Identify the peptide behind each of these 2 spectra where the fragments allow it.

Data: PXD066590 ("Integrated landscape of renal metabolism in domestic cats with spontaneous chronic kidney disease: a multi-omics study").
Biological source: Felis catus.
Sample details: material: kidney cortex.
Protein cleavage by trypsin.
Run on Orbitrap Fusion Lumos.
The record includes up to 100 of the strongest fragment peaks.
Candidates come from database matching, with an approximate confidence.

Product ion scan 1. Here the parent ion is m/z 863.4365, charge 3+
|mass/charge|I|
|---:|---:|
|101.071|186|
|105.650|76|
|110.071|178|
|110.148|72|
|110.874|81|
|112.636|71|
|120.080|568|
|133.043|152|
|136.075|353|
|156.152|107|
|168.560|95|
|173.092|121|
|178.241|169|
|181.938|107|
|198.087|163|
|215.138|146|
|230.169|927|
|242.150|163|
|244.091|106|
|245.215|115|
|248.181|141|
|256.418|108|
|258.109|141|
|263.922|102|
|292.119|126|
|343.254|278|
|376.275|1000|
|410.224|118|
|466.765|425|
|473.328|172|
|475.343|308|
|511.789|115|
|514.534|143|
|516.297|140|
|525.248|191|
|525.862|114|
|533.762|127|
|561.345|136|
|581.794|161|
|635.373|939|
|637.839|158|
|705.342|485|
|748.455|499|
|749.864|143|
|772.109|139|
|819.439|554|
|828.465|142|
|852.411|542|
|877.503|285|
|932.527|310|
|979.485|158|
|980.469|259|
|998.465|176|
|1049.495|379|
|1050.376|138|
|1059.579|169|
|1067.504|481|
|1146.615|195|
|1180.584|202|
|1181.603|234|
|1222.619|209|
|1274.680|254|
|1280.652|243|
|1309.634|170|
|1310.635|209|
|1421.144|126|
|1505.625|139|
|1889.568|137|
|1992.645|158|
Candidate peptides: unassigned

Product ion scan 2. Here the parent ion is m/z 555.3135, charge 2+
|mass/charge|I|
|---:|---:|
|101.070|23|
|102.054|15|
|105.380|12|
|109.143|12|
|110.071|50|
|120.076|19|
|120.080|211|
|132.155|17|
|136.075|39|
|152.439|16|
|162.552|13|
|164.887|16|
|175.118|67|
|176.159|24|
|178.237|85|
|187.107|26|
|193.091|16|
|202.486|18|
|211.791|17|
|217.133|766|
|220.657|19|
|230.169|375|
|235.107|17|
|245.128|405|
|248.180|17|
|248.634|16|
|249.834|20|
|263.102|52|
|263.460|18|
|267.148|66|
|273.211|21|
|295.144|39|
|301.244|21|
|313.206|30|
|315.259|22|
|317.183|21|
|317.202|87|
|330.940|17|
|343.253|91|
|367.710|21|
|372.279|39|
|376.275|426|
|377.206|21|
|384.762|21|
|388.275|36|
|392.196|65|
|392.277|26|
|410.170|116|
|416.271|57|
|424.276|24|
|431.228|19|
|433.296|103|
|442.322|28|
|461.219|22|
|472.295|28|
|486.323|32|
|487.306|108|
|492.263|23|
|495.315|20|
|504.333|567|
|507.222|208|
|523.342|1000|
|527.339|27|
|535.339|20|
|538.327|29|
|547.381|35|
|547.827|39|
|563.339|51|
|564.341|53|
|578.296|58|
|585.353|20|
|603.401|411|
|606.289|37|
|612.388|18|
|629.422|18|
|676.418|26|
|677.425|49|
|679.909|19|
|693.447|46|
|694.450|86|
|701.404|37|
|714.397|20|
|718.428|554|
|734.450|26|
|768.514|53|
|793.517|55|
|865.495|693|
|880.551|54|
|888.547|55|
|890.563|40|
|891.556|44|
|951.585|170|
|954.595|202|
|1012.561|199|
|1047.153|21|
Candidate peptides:
* FPFDVQK[TMT6plex] (low, 40%)
* FPDFVQK[TMT6plex] (very low, 30%)
Two adjacent residues could be the other way round.
What each peak is for the leading candidate: 101.070 -> immonium Q, 120.080 -> immonium F, 217.133 -> a2, 230.169 -> cleaved tag, 235.107 -> int. FD-CO, 245.128 -> b2, 263.102 -> int. FD, 376.275 -> y1, 392.196 -> b3, 486.323 -> y2-H2O, 487.306 -> y2-NH3, 504.333 -> y2, 507.222 -> b4, 578.296 -> a5, 603.401 -> y3, 606.289 -> b5, 701.404 -> y4-NH3, 718.428 -> y4, 865.495 -> y5